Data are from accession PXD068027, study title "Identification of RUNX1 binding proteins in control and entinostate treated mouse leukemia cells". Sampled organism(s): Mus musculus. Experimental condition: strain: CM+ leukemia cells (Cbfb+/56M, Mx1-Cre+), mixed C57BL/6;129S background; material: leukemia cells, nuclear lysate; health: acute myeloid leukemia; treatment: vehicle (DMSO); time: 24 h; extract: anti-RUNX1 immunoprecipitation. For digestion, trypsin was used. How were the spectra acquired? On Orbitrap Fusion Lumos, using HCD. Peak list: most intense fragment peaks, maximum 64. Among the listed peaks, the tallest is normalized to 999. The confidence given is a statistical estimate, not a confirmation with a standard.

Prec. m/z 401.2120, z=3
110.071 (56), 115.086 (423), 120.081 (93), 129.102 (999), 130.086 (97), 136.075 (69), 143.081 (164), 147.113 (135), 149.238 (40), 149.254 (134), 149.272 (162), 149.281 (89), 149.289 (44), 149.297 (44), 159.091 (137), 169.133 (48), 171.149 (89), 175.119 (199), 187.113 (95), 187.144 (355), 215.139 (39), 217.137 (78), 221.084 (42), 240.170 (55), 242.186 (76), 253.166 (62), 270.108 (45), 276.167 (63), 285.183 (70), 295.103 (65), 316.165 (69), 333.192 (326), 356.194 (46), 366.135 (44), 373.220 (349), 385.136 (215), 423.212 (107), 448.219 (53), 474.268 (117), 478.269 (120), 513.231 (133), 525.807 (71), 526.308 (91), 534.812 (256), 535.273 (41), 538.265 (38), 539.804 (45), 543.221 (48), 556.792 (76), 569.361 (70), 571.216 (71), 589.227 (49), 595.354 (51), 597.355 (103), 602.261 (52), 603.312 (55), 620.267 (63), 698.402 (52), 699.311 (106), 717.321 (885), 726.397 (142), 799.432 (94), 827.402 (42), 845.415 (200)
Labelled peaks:
- y1 +K, 147.113
- y2 +W, 333.192
- y3 +D, 448.219
- y5 +GD, 620.267
- y6 +P, 717.321
- y7 +K, 845.415
- y7++, 423.212
- b2 +AA, 143.081
- y1-H2O, 129.102
- y1-NH3, 130.086
- y2-NH3, 316.165
- y5-H2O, 602.261
- y6-H2O, 699.311
- y7-H2O, 827.402
- y10-H2O++, 556.792
- a2, 115.086
- int. PGD, 270.108
- int. PGDD, 385.136
- int. PGDDW, 571.216
- immonium W, 159.091
Call: AATIKPGDDWK, probability 99%
Theoretical neutral mass: 1200.6139 Da | Mass error: +0.2 ppm | Share of listed intensity explained: 51% | Bonds covered: 7 of 10 | Source protein: Probable ATP-dependent RNA helicase DDX6 (Ddx6, P54823) | Location: 63-73 | Species: Mus musculus | Neutral mass: 1200.614 Da